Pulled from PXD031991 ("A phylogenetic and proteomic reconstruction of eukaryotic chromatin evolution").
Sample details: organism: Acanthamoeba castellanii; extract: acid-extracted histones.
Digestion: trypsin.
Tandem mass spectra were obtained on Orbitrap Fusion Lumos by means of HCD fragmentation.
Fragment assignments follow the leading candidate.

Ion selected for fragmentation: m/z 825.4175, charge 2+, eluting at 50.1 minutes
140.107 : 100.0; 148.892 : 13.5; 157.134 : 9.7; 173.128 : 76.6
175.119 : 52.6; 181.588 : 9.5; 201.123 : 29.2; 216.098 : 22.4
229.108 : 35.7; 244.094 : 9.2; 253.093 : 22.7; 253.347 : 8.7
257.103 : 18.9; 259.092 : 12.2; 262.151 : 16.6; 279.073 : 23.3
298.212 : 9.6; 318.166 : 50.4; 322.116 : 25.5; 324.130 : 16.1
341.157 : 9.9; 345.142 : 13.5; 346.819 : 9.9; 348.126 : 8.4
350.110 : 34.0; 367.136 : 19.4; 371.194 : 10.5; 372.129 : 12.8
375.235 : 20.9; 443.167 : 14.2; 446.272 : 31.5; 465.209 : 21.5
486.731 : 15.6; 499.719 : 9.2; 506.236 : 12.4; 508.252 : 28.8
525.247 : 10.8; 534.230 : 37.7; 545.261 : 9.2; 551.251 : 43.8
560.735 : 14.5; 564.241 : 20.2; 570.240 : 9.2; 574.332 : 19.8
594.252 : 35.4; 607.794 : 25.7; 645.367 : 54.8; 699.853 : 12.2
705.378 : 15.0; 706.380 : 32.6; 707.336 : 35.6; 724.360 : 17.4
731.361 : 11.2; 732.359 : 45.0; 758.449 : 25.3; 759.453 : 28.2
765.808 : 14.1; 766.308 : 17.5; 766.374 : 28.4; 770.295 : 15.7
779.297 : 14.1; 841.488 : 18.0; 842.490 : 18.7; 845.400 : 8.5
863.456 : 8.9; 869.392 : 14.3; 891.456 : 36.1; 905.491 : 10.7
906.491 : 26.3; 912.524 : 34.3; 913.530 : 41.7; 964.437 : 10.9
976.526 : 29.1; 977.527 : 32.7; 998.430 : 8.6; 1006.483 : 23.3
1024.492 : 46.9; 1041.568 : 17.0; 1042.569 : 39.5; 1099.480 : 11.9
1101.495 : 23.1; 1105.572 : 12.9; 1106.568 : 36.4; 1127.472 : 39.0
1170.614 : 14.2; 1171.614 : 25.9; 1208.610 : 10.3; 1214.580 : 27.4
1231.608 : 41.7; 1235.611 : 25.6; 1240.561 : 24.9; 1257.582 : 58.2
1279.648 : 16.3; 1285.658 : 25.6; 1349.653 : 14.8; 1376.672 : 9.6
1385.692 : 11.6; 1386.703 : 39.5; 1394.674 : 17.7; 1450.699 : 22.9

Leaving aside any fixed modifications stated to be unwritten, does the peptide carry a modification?
Yes; oxidation on M8.

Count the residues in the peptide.
15 amino acid residues.

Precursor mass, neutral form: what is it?
It comes to 1648.820 Da, via (m/z − 1.00728) × 2.

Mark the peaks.
175.119: y1, 262.151: y2, 375.235: y3, 446.272: y4, 574.332: y5, 645.367: y6, 758.449: y7, 905.491: y8, 976.526: y9, 1105.572: y10, 201.123: b2, 545.261: b5, 841.488: y8-CH4SO, 912.524: y9-CH4SO, 1041.568: y10-CH4SO, 1170.614: y11-CH4SO, 766.374: y14-NH3(2+), 1257.582: b12-H2O, 173.128: a2, 345.142: internal TNE, 842.490: y8-CH4SO isotope, 977.527: y9 isotope

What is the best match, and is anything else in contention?
- TVTNEEAM[Oxidation]IAQALSR [90%]

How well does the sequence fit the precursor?
By calculation the m/z is 825.4118, which means an error of +6.9 ppm.